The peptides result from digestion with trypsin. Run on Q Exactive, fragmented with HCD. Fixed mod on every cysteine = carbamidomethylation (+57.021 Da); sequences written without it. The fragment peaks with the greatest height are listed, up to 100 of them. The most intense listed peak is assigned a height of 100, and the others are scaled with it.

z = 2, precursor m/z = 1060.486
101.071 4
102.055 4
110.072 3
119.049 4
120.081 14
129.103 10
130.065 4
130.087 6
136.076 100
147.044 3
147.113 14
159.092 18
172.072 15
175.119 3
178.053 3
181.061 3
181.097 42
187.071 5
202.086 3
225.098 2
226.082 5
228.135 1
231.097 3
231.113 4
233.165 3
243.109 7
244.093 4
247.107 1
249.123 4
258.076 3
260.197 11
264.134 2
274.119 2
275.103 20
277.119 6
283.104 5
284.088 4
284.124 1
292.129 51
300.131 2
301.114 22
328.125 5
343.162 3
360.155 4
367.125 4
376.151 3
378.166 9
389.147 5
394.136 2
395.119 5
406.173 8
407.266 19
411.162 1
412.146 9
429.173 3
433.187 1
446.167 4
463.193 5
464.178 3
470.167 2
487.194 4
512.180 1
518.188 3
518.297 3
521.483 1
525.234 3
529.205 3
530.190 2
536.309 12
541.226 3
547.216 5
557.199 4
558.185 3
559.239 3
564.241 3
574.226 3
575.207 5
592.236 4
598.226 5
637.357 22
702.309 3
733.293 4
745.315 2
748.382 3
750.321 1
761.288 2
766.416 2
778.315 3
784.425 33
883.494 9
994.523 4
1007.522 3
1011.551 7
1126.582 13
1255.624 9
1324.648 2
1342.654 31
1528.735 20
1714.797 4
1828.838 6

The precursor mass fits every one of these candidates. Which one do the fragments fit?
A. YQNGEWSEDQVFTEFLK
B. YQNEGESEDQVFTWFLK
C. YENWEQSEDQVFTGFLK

Pick A, YQNGEWSEDQVFTEFLK.

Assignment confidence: 99%
Peak annotations: 101.071 [immonium Q], 102.055 [immonium E], 120.081 [immonium F], 129.103 [y1-H2O], 130.087 [y1-NH3], 136.076 [immonium Y], 147.113 [y1], 159.092 [immonium W], 172.072 [int NG], 187.071 [int GE], 228.135 [int QV], 231.097 [int TE], 231.113 [int FT-H2O], 243.109 [int QN], 244.093 [int DQ], 249.123 [int FT], 260.197 [y2], 264.134 [a2], 274.119 [b2-H2O], 275.103 [b2-NH3], 277.119 [int EF], 283.104 [int NGE-H2O], 292.129 [b2], 300.131 [int QNG], 301.114 [int NGE], 343.162 [int DQV], 360.155 [int FTE-H2O], 378.166 [int FTE], 389.147 [b3-NH3], 406.173 [b3], 407.266 [y3], 429.173 [int QNGE], 446.167 [b4-NH3], 463.193 [b4], 487.194 [int NGEW], 518.188 [int WSED], 518.297 [y4-H2O], 525.234 [int FTEF], 536.309 [y4], 564.241 [a5], 574.226 [b5-H2O], 575.207 [b5-NH3], 592.236 [b5], 637.357 [y5], 750.321 [a6], 761.288 [b6-NH3], 766.416 [y6-H2O], 778.315 [b6], 784.425 [y6], 883.494 [y7], 994.523 [y8-NH3], 1011.551 [y8], 1126.582 [y9], 1255.624 [y10], 1324.648 [y11-H2O], 1342.654 [y11], 1528.735 [y12], 1714.797 [y14], 1828.838 [y15]